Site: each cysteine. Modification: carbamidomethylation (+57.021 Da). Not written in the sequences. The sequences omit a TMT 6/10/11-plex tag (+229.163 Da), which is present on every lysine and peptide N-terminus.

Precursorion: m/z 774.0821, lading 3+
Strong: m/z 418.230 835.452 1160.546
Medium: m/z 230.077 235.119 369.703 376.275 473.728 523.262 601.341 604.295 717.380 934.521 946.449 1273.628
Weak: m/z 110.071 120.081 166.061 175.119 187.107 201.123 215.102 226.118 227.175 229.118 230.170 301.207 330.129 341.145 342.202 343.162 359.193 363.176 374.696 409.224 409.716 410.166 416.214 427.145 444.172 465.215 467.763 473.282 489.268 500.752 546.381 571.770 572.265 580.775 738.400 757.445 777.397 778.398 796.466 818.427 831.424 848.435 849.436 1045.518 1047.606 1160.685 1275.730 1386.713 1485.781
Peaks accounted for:
175.119,y1+
473.282,y4+
601.341,y5+
738.400,y6+
369.703,y6++
835.452,y7+
418.230,y7++
934.521,y8+
467.763,y8++
1047.606,y9+
1160.685,y10+
301.207,b1+
489.268,b3+
604.295,b4+
717.380,b5+
831.424,b6+
946.449,b7+
1045.518,b8+
1160.546,b9+
1273.628,b10+
1386.713,b11+
1485.781,b12+
818.427,y7-NH3+
409.716,y7-NH3++
187.107,internal-DV-CO
201.123,internal-DI-CO
215.102,internal-DV
227.175,internal-LL
229.118,internal-DI
230.077,internal-ND
235.119,internal-PH
330.129,internal-DVD
342.202,internal-DLL
343.162,internal-DIN
363.176,internal-PHQ
444.172,internal-NDVD
110.071,imm. H
230.170,tag ion
Proposed peptide: AGMDINDVDLLVPHQANLR
P(correct): 99%
Modified residues: only the fixed ones | Calculated monoisotopic mass: 2319.2208 Da | Intensity explained: 78% | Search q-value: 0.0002 | Protein match: Beta-ketoacyl-[acyl-carrier-protein] synthase III (fabH, A0ABX6NDF6) | Protein positions: 246-264 | Precursor neutral mass: 2319.224 Da | Stretches of unproven order: G2-M3, A16-L18

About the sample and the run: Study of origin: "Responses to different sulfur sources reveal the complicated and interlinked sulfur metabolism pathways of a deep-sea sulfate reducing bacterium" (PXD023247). The sample material stems from Oceanidesulfovibrio marinus. Experimental condition: run type: fraction series; strain: CS1; material: cells. Digestion of the proteins employed trypsin. Instrument and fragmentation method: Q Exactive Plus, HCD.